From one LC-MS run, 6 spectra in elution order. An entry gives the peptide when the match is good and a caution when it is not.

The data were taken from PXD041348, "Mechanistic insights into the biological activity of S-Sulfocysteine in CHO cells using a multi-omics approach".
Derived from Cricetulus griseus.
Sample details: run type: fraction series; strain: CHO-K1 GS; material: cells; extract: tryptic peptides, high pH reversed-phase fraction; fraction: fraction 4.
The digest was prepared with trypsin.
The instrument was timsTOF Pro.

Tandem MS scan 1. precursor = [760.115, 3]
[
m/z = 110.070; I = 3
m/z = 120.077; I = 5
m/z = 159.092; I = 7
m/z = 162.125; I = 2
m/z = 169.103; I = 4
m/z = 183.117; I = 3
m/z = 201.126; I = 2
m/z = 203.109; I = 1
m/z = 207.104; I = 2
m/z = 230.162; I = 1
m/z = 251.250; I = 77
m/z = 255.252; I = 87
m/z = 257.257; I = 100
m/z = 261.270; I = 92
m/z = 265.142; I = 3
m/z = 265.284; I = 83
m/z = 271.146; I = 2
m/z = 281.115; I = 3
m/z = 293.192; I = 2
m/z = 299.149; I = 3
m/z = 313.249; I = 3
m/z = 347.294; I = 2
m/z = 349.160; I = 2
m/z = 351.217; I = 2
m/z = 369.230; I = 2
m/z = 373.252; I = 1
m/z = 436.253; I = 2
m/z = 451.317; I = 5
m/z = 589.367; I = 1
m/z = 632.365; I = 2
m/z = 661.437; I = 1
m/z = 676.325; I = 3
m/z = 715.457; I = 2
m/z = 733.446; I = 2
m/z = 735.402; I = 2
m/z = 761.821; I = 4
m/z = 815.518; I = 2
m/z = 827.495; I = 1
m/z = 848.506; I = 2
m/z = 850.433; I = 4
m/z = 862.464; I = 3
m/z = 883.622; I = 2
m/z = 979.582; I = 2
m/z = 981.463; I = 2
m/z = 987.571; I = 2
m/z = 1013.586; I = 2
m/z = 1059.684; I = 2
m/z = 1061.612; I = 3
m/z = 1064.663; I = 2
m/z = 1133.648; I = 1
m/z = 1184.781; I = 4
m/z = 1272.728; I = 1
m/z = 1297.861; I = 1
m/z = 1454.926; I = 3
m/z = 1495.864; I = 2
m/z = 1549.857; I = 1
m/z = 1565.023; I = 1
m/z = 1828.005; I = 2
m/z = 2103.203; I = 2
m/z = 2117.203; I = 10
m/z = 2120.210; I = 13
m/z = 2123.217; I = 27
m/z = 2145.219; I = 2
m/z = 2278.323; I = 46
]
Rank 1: (tmtpro)-MALDDMISTLK(tmtpro)K(tmtpro) (90%)
Mods: a TMTpro tag on the N-terminus, a TMTpro tag on K11 and a TMTpro tag on K12
Peaks accounted for:
[
m/z = 110.070; I = 3; ann = ?
m/z = 120.077; I = 5; ann = ?
m/z = 159.092; I = 7; ann = ?
m/z = 162.125; I = 2; ann = ?
m/z = 169.103; I = 4; ann = ?
m/z = 183.117; I = 3; ann = ?
m/z = 201.126; I = 2; ann = ?
m/z = 203.109; I = 1; ann = ?
m/z = 207.104; I = 2; ann = ?
m/z = 230.162; I = 1; ann = ?
m/z = 251.250; I = 77; ann = ?
m/z = 255.252; I = 87; ann = ?
m/z = 257.257; I = 100; ann = ?
m/z = 261.270; I = 92; ann = ?
m/z = 265.142; I = 3; ann = ?
m/z = 265.284; I = 83; ann = ?
m/z = 271.146; I = 2; ann = ?
m/z = 281.115; I = 3; ann = ?
m/z = 293.192; I = 2; ann = ?
m/z = 299.149; I = 3; ann = ?
m/z = 313.249; I = 3; ann = ?
m/z = 347.294; I = 2; ann = ?
m/z = 349.160; I = 2; ann = ?
m/z = 351.217; I = 2; ann = ?
m/z = 369.230; I = 2; ann = ?
m/z = 373.252; I = 1; ann = ?
m/z = 436.253; I = 2; ann = b1+
m/z = 451.317; I = 5; ann = y1+
m/z = 589.367; I = 1; ann = ?
m/z = 632.365; I = 2; ann = ?
m/z = 661.437; I = 1; ann = ?
m/z = 676.325; I = 3; ann = ?
m/z = 715.457; I = 2; ann = ?
m/z = 733.446; I = 2; ann = ?
m/z = 735.402; I = 2; ann = b4+
m/z = 761.821; I = 4; ann = ?
m/z = 815.518; I = 2; ann = ?
m/z = 827.495; I = 1; ann = ?
m/z = 848.506; I = 2; ann = ?
m/z = 850.433; I = 4; ann = b5+
m/z = 862.464; I = 3; ann = ?
m/z = 883.622; I = 2; ann = y2+
m/z = 979.582; I = 2; ann = ?
m/z = 981.463; I = 2; ann = b6+
m/z = 987.571; I = 2; ann = ?
m/z = 1013.586; I = 2; ann = ?
m/z = 1059.684; I = 2; ann = ?
m/z = 1061.612; I = 3; ann = ?
m/z = 1064.663; I = 2; ann = ?
m/z = 1133.648; I = 1; ann = ?
m/z = 1184.781; I = 4; ann = y5+
m/z = 1272.728; I = 1; ann = ?
m/z = 1297.861; I = 1; ann = y6+
m/z = 1454.926; I = 3; ann = ?
m/z = 1495.864; I = 2; ann = ?
m/z = 1549.857; I = 1; ann = ?
m/z = 1565.023; I = 1; ann = ?
m/z = 1828.005; I = 2; ann = b11+
m/z = 2103.203; I = 2; ann = ?
m/z = 2117.203; I = 10; ann = ?
m/z = 2120.210; I = 13; ann = ?
m/z = 2123.217; I = 27; ann = ?
m/z = 2145.219; I = 2; ann = ?
m/z = 2278.323; I = 46; ann = p+
]

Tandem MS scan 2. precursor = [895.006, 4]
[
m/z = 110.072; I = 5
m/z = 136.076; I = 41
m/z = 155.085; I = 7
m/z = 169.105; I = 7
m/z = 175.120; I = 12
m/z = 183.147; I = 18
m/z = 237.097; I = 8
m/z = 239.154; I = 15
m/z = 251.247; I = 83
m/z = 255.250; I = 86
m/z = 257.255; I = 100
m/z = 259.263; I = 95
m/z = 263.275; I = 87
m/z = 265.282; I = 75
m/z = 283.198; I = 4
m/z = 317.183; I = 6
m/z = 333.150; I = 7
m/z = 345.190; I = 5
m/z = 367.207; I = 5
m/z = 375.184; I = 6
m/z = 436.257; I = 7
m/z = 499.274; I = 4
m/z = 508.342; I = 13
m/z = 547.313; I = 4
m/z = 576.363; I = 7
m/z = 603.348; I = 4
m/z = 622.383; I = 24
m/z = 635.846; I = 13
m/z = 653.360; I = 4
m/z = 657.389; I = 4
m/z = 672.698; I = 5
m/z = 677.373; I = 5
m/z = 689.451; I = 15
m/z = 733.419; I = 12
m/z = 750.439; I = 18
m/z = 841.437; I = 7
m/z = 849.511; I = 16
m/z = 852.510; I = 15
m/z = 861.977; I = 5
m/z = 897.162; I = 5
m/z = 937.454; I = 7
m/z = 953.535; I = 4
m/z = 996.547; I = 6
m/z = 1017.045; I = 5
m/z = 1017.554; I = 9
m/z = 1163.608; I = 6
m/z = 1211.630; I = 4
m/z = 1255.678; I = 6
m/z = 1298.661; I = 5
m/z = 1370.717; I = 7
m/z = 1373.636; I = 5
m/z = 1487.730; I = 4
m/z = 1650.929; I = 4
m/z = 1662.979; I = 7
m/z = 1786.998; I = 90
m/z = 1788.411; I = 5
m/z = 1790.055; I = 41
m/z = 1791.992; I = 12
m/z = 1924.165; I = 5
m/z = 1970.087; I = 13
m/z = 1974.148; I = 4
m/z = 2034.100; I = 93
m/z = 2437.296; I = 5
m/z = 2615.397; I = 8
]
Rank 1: (tmtpro)-LSAIYGGTC(cam)M(ox)LNK(tmtpro)PIEEIIVQNGK(tmtpro) (90%)
Mods: a TMTpro tag on the N-terminus, carbamidomethylation on C9, oxidation on M10, a TMTpro tag on K13 and a TMTpro tag on K24
Peaks accounted for:
[
m/z = 110.072; I = 5; ann = ?
m/z = 136.076; I = 41; ann = imm Y
m/z = 155.085; I = 7; ann = ?
m/z = 169.105; I = 7; ann = ?
m/z = 175.120; I = 12; ann = ?
m/z = 183.147; I = 18; ann = ?
m/z = 237.097; I = 8; ann = ?
m/z = 239.154; I = 15; ann = ?
m/z = 251.247; I = 83; ann = ?
m/z = 255.250; I = 86; ann = ?
m/z = 257.255; I = 100; ann = ?
m/z = 259.263; I = 95; ann = ?
m/z = 263.275; I = 87; ann = ?
m/z = 265.282; I = 75; ann = ?
m/z = 283.198; I = 4; ann = ?
m/z = 317.183; I = 6; ann = ?
m/z = 333.150; I = 7; ann = ?
m/z = 345.190; I = 5; ann = ?
m/z = 367.207; I = 5; ann = y4-NH3++
m/z = 375.184; I = 6; ann = ?
m/z = 436.257; I = 7; ann = ?
m/z = 499.274; I = 4; ann = ?
m/z = 508.342; I = 13; ann = y2+
m/z = 547.313; I = 4; ann = ?
m/z = 576.363; I = 7; ann = b3+
m/z = 603.348; I = 4; ann = ?
m/z = 622.383; I = 24; ann = y3+
m/z = 635.846; I = 13; ann = ?
m/z = 653.360; I = 4; ann = ?
m/z = 657.389; I = 4; ann = ?
m/z = 672.698; I = 5; ann = ?
m/z = 677.373; I = 5; ann = ?
m/z = 689.451; I = 15; ann = b4+
m/z = 733.419; I = 12; ann = y4-NH3+
m/z = 750.439; I = 18; ann = y4+
m/z = 841.437; I = 7; ann = ?
m/z = 849.511; I = 16; ann = y5+
m/z = 852.510; I = 15; ann = b5+
m/z = 861.977; I = 5; ann = ?
m/z = 897.162; I = 5; ann = ?
m/z = 937.454; I = 7; ann = ?
m/z = 953.535; I = 4; ann = ?
m/z = 996.547; I = 6; ann = ?
m/z = 1017.045; I = 5; ann = ?
m/z = 1017.554; I = 9; ann = b13++
m/z = 1163.608; I = 6; ann = ?
m/z = 1211.630; I = 4; ann = ?
m/z = 1255.678; I = 6; ann = y16++
m/z = 1298.661; I = 5; ann = ?
m/z = 1370.717; I = 7; ann = ?
m/z = 1373.636; I = 5; ann = ?
m/z = 1487.730; I = 4; ann = b11+
m/z = 1650.929; I = 4; ann = ?
m/z = 1662.979; I = 7; ann = ?
m/z = 1786.998; I = 90; ann = ?
m/z = 1788.411; I = 5; ann = ?
m/z = 1790.055; I = 41; ann = ?
m/z = 1791.992; I = 12; ann = ?
m/z = 1924.165; I = 5; ann = ?
m/z = 1970.087; I = 13; ann = b13-CH4SO+
m/z = 1974.148; I = 4; ann = ?
m/z = 2034.100; I = 93; ann = b13+
m/z = 2437.296; I = 5; ann = ?
m/z = 2615.397; I = 8; ann = b18+
]

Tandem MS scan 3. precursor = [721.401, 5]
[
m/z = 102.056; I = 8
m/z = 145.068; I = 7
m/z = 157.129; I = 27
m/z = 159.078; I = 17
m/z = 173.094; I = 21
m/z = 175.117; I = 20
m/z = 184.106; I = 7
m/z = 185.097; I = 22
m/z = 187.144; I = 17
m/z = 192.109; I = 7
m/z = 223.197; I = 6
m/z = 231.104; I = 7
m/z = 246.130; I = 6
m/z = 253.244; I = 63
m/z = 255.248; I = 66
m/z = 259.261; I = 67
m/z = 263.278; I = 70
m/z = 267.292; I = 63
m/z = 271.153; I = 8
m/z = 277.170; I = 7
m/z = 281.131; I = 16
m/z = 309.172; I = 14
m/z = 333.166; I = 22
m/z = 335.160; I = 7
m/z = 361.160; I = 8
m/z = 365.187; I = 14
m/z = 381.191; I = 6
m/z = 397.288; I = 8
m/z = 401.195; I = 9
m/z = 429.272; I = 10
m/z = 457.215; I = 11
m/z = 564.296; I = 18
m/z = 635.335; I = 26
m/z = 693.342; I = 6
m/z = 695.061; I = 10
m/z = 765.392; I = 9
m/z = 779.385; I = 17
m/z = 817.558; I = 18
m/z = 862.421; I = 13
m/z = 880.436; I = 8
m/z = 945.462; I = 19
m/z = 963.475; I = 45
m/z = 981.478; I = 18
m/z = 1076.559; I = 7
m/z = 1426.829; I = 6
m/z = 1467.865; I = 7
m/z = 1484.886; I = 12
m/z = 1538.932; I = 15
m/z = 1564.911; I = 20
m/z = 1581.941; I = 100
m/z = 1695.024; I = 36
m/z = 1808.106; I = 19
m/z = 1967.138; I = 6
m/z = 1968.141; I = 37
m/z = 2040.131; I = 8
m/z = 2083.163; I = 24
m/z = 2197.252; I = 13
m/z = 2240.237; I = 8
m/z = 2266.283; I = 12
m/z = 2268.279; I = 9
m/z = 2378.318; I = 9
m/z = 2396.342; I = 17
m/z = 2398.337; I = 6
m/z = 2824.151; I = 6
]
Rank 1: (tmtpro)-DGSASGTTLLEALDC(cam)ILPPTRPTDK(tmtpro)PLR (99%)
Mods: a TMTpro tag on the N-terminus, carbamidomethylation on C15 and a TMTpro tag on K25
Peaks accounted for:
[
m/z = 102.056; I = 8; ann = imm E
m/z = 145.068; I = 7; ann = ?
m/z = 157.129; I = 27; ann = ?
m/z = 159.078; I = 17; ann = ?
m/z = 173.094; I = 21; ann = ?
m/z = 175.117; I = 20; ann = y1+
m/z = 184.106; I = 7; ann = ?
m/z = 185.097; I = 22; ann = ?
m/z = 187.144; I = 17; ann = ?
m/z = 192.109; I = 7; ann = ?
m/z = 223.197; I = 6; ann = ?
m/z = 231.104; I = 7; ann = ?
m/z = 246.130; I = 6; ann = ?
m/z = 253.244; I = 63; ann = ?
m/z = 255.248; I = 66; ann = ?
m/z = 259.261; I = 67; ann = ?
m/z = 263.278; I = 70; ann = ?
m/z = 267.292; I = 63; ann = ?
m/z = 271.153; I = 8; ann = ?
m/z = 277.170; I = 7; ann = ?
m/z = 281.131; I = 16; ann = ?
m/z = 309.172; I = 14; ann = ?
m/z = 333.166; I = 22; ann = ?
m/z = 335.160; I = 7; ann = ?
m/z = 361.160; I = 8; ann = ?
m/z = 365.187; I = 14; ann = ?
m/z = 381.191; I = 6; ann = ?
m/z = 397.288; I = 8; ann = ?
m/z = 401.195; I = 9; ann = ?
m/z = 429.272; I = 10; ann = int. TTLL
m/z = 457.215; I = 11; ann = ?
m/z = 564.296; I = 18; ann = b3+
m/z = 635.335; I = 26; ann = b4+
m/z = 693.342; I = 6; ann = ?
m/z = 695.061; I = 10; ann = y15+++
m/z = 765.392; I = 9; ann = ?
m/z = 779.385; I = 17; ann = b6+
m/z = 817.558; I = 18; ann = y4+
m/z = 862.421; I = 13; ann = b7-H2O+
m/z = 880.436; I = 8; ann = b7+
m/z = 945.462; I = 19; ann = ?
m/z = 963.475; I = 45; ann = b8-H2O+
m/z = 981.478; I = 18; ann = b8+
m/z = 1076.559; I = 7; ann = b9-H2O+
m/z = 1426.829; I = 6; ann = ?
m/z = 1467.865; I = 7; ann = y10-NH3+
m/z = 1484.886; I = 12; ann = y10+
m/z = 1538.932; I = 15; ann = ?
m/z = 1564.911; I = 20; ann = y11-NH3+
m/z = 1581.941; I = 100; ann = y11+
m/z = 1695.024; I = 36; ann = y12+
m/z = 1808.106; I = 19; ann = y13+
m/z = 1967.138; I = 6; ann = ?
m/z = 1968.141; I = 37; ann = y14+
m/z = 2040.131; I = 8; ann = ?
m/z = 2083.163; I = 24; ann = y15+
m/z = 2197.252; I = 13; ann = ?
m/z = 2240.237; I = 8; ann = ?
m/z = 2266.283; I = 12; ann = ?
m/z = 2268.279; I = 9; ann = ?
m/z = 2378.318; I = 9; ann = y18-H2O+
m/z = 2396.342; I = 17; ann = y18+
m/z = 2398.337; I = 6; ann = ?
m/z = 2824.151; I = 6; ann = ?
]

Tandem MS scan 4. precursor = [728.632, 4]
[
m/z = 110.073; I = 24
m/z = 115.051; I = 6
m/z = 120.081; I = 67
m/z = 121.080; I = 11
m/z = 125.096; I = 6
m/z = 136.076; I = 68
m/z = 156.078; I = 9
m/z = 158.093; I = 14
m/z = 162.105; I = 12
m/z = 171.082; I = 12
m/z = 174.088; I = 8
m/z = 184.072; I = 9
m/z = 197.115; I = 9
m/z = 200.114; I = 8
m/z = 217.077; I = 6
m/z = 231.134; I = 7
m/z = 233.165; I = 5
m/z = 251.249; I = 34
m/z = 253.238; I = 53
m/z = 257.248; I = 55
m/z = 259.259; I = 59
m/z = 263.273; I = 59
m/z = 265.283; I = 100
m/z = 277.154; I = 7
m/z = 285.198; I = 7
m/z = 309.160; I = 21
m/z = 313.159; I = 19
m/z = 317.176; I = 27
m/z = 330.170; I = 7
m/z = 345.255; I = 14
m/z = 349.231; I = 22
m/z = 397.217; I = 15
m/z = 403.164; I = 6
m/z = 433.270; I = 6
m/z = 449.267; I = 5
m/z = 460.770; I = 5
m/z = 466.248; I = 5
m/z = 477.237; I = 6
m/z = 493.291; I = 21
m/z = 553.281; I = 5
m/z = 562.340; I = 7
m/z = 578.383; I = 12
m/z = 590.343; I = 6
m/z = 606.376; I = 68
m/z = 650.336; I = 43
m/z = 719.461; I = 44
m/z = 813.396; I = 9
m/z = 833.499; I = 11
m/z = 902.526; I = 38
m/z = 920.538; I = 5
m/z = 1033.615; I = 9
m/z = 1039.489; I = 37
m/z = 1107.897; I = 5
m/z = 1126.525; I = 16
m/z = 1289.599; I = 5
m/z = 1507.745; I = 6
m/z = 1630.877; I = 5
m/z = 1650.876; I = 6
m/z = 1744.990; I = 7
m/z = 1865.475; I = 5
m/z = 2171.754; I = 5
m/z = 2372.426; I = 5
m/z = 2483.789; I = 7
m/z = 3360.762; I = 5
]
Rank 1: (tmtpro)-STLINSLFLTDLYSPEYPGPSHR (99%)
Mods: a TMTpro tag on the N-terminus
Peaks accounted for:
[
m/z = 110.073; I = 24; ann = imm H
m/z = 115.051; I = 6; ann = ?
m/z = 120.081; I = 67; ann = imm F
m/z = 121.080; I = 11; ann = ?
m/z = 125.096; I = 6; ann = ?
m/z = 136.076; I = 68; ann = imm Y
m/z = 156.078; I = 9; ann = ?
m/z = 158.093; I = 14; ann = y1-NH3+
m/z = 162.105; I = 12; ann = ?
m/z = 171.082; I = 12; ann = ?
m/z = 174.088; I = 8; ann = ?
m/z = 184.072; I = 9; ann = ?
m/z = 197.115; I = 9; ann = ?
m/z = 200.114; I = 8; ann = ?
m/z = 217.077; I = 6; ann = ?
m/z = 231.134; I = 7; ann = ?
m/z = 233.165; I = 5; ann = ?
m/z = 251.249; I = 34; ann = ?
m/z = 253.238; I = 53; ann = ?
m/z = 257.248; I = 55; ann = ?
m/z = 259.259; I = 59; ann = ?
m/z = 263.273; I = 59; ann = ?
m/z = 265.283; I = 100; ann = ?
m/z = 277.154; I = 7; ann = int. LY
m/z = 285.198; I = 7; ann = ?
m/z = 309.160; I = 21; ann = ?
m/z = 313.159; I = 19; ann = ?
m/z = 317.176; I = 27; ann = ?
m/z = 330.170; I = 7; ann = ?
m/z = 345.255; I = 14; ann = ?
m/z = 349.231; I = 22; ann = ?
m/z = 397.217; I = 15; ann = ?
m/z = 403.164; I = 6; ann = ?
m/z = 433.270; I = 6; ann = ?
m/z = 449.267; I = 5; ann = ?
m/z = 460.770; I = 5; ann = ?
m/z = 466.248; I = 5; ann = ?
m/z = 477.237; I = 6; ann = ?
m/z = 493.291; I = 21; ann = b2+
m/z = 553.281; I = 5; ann = y5+
m/z = 562.340; I = 7; ann = ?
m/z = 578.383; I = 12; ann = a3+
m/z = 590.343; I = 6; ann = ?
m/z = 606.376; I = 68; ann = b3+
m/z = 650.336; I = 43; ann = y6+
m/z = 719.461; I = 44; ann = b4+
m/z = 813.396; I = 9; ann = y7+
m/z = 833.499; I = 11; ann = b5+
m/z = 902.526; I = 38; ann = b6-H2O+
m/z = 920.538; I = 5; ann = b6+
m/z = 1033.615; I = 9; ann = b7+
m/z = 1039.489; I = 37; ann = y9+
m/z = 1107.897; I = 5; ann = ?
m/z = 1126.525; I = 16; ann = y10+
m/z = 1289.599; I = 5; ann = y11+
m/z = 1507.745; I = 6; ann = ?
m/z = 1630.877; I = 5; ann = ?
m/z = 1650.876; I = 6; ann = ?
m/z = 1744.990; I = 7; ann = ?
m/z = 1865.475; I = 5; ann = ?
m/z = 2171.754; I = 5; ann = ?
m/z = 2372.426; I = 5; ann = ?
m/z = 2483.789; I = 7; ann = ?
m/z = 3360.762; I = 5; ann = ?
]

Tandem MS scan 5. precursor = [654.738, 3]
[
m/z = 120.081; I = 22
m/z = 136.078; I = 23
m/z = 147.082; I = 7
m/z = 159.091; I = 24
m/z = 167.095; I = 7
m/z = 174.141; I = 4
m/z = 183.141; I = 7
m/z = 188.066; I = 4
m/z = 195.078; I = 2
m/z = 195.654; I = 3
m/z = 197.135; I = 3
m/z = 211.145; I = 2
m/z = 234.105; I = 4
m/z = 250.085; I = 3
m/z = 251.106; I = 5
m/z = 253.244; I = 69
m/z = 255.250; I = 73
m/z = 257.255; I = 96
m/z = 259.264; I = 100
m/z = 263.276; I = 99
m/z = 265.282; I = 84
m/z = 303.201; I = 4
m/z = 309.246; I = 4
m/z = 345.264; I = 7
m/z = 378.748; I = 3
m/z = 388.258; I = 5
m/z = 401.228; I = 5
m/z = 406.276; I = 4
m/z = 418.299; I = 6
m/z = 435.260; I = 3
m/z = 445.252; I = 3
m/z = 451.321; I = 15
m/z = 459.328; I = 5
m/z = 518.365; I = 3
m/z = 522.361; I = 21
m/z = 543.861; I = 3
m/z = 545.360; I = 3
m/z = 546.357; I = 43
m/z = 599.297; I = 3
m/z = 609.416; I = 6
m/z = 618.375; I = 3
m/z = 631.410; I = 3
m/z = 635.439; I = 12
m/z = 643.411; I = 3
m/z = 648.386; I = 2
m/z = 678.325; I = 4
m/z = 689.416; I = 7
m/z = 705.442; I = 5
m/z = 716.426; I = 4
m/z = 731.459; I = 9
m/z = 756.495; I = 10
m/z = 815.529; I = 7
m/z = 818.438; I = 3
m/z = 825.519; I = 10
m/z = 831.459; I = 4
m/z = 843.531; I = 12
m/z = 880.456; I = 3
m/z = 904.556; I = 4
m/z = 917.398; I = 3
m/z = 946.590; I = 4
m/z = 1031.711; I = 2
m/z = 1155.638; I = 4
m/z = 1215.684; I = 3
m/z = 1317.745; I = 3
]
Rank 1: (tmtpro)-IQPLSLEELLAK(tmtpro) (90%)
Mods: a TMTpro tag on the N-terminus and a TMTpro tag on K12
Peaks accounted for:
[
m/z = 120.081; I = 22; ann = ?
m/z = 136.078; I = 23; ann = ?
m/z = 147.082; I = 7; ann = ?
m/z = 159.091; I = 24; ann = ?
m/z = 167.095; I = 7; ann = ?
m/z = 174.141; I = 4; ann = ?
m/z = 183.141; I = 7; ann = ?
m/z = 188.066; I = 4; ann = ?
m/z = 195.078; I = 2; ann = ?
m/z = 195.654; I = 3; ann = ?
m/z = 197.135; I = 3; ann = ?
m/z = 211.145; I = 2; ann = ?
m/z = 234.105; I = 4; ann = ?
m/z = 250.085; I = 3; ann = ?
m/z = 251.106; I = 5; ann = ?
m/z = 253.244; I = 69; ann = ?
m/z = 255.250; I = 73; ann = ?
m/z = 257.255; I = 96; ann = ?
m/z = 259.264; I = 100; ann = ?
m/z = 263.276; I = 99; ann = ?
m/z = 265.282; I = 84; ann = ?
m/z = 303.201; I = 4; ann = ?
m/z = 309.246; I = 4; ann = ?
m/z = 345.264; I = 7; ann = ?
m/z = 378.748; I = 3; ann = ?
m/z = 388.258; I = 5; ann = ?
m/z = 401.228; I = 5; ann = ?
m/z = 406.276; I = 4; ann = ?
m/z = 418.299; I = 6; ann = b1+
m/z = 435.260; I = 3; ann = ?
m/z = 445.252; I = 3; ann = ?
m/z = 451.321; I = 15; ann = y1+
m/z = 459.328; I = 5; ann = ?
m/z = 518.365; I = 3; ann = a2+
m/z = 522.361; I = 21; ann = y2+
m/z = 543.861; I = 3; ann = ?
m/z = 545.360; I = 3; ann = ?
m/z = 546.357; I = 43; ann = b2+
m/z = 599.297; I = 3; ann = ?
m/z = 609.416; I = 6; ann = ?
m/z = 618.375; I = 3; ann = ?
m/z = 631.410; I = 3; ann = ?
m/z = 635.439; I = 12; ann = y3+
m/z = 643.411; I = 3; ann = b3+
m/z = 648.386; I = 2; ann = ?
m/z = 678.325; I = 4; ann = ?
m/z = 689.416; I = 7; ann = ?
m/z = 705.442; I = 5; ann = ?
m/z = 716.426; I = 4; ann = ?
m/z = 731.459; I = 9; ann = ?
m/z = 756.495; I = 10; ann = b4+
m/z = 815.529; I = 7; ann = a5+
m/z = 818.438; I = 3; ann = ?
m/z = 825.519; I = 10; ann = b5-H2O+
m/z = 831.459; I = 4; ann = ?
m/z = 843.531; I = 12; ann = b5+
m/z = 880.456; I = 3; ann = ?
m/z = 904.556; I = 4; ann = ?
m/z = 917.398; I = 3; ann = ?
m/z = 946.590; I = 4; ann = ?
m/z = 1031.711; I = 2; ann = ?
m/z = 1155.638; I = 4; ann = ?
m/z = 1215.684; I = 3; ann = ?
m/z = 1317.745; I = 3; ann = ?
]

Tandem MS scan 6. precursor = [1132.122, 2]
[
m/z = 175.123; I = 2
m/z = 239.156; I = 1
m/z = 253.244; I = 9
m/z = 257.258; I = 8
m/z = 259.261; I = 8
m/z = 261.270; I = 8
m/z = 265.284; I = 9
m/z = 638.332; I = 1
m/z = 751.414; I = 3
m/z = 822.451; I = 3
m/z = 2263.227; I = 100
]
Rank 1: (tmtpro)-MMAIAPNVTVMVGELVGAR (60%) or something else (40%)
Peaks accounted for:
[
m/z = 175.123; I = 2; ann = ?
m/z = 239.156; I = 1; ann = ?
m/z = 253.244; I = 9; ann = ?
m/z = 257.258; I = 8; ann = ?
m/z = 259.261; I = 8; ann = ?
m/z = 261.270; I = 8; ann = ?
m/z = 265.284; I = 9; ann = ?
m/z = 638.332; I = 1; ann = b3+
m/z = 751.414; I = 3; ann = b4+
m/z = 822.451; I = 3; ann = b5+
m/z = 2263.227; I = 100; ann = p+
]